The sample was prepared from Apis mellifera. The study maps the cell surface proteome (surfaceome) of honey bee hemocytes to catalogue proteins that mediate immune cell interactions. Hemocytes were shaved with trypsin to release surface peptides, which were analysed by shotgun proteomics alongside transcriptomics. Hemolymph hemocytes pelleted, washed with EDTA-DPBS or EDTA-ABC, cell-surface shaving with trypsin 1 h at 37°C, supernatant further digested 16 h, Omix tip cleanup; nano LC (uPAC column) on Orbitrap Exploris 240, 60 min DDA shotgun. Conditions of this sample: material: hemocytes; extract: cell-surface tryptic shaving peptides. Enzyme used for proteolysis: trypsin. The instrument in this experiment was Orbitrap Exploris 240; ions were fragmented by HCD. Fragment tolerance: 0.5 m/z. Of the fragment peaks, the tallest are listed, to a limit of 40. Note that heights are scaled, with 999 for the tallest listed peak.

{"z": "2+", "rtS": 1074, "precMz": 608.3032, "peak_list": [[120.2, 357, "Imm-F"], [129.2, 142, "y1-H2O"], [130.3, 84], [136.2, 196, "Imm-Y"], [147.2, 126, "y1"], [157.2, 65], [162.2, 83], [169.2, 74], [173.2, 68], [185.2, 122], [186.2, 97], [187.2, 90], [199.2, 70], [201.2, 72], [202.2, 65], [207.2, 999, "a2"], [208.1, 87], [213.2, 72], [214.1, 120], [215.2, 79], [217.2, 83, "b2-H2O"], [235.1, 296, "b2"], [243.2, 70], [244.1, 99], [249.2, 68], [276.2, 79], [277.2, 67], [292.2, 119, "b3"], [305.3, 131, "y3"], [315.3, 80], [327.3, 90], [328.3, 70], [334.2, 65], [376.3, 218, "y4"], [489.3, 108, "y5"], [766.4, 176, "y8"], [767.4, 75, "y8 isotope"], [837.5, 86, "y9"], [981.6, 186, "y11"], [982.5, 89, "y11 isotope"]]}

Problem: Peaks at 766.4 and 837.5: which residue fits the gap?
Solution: The spacing of 71.1 matches alanine (A), whose residue mass is 71.0.

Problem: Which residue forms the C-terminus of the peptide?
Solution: Lysine [K].

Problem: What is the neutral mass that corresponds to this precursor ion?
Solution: Result 1214.592 Da; calc: (m/z − 1.00728) × 2.

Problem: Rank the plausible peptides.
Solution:
1. SFGSAGGYIAGTK: 99%

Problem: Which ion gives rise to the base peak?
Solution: Identity of m/z 207.2: a2 - the first 2 residues (SF), charge 1+, minus CO.